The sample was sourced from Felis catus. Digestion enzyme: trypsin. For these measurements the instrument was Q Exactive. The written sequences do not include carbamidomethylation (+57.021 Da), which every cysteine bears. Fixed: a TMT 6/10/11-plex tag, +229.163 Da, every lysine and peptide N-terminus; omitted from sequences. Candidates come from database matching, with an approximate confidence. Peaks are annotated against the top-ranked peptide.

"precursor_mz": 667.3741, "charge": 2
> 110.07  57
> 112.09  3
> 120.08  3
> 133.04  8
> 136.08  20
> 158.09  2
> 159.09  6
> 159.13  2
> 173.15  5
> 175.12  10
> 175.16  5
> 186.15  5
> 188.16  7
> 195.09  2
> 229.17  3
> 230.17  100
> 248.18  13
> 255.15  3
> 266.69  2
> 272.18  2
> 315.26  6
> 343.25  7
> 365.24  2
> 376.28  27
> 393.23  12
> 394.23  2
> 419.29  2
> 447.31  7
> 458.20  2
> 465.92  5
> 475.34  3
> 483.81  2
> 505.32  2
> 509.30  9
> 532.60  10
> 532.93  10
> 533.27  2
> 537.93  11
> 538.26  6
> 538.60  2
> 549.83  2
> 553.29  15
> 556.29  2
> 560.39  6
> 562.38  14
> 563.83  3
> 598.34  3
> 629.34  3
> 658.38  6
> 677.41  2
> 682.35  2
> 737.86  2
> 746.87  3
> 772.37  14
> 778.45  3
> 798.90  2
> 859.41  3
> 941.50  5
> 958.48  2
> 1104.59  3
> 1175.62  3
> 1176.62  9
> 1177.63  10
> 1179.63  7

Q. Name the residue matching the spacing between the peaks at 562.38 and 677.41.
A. The gap equals 115.03 and corresponds to aspartate (D), which has a residue mass of 115.03.

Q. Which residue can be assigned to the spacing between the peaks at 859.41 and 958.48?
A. A difference of 99.07 is observed; it matches valine (V), residue mass 99.07.

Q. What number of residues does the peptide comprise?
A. Peptide length = 7 residues.

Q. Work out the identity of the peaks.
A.
y1: 376.28
y2: 475.34
y3: 562.38
y4: 677.41
y5: 778.45
y6: 941.50
b1: 393.23
b2: 556.29
b4: 772.37
b5: 859.41
b6: 958.48
a1: 365.24
a3: 629.34
parent-H2O²⁺: 658.38
immonium Y: 136.08
cleaved tag: 230.17

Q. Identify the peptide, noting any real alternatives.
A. YYTDSVK
Certainty: 99%

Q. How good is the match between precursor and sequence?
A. The error is +0.4 ppm relative to the theoretical m/z of 667.3738.

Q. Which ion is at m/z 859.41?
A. That peak, m/z 859.41, is b5: the first 5 residues (YYTDS), charge 1+.

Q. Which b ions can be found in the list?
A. b1, b2, b4, b5 and b6.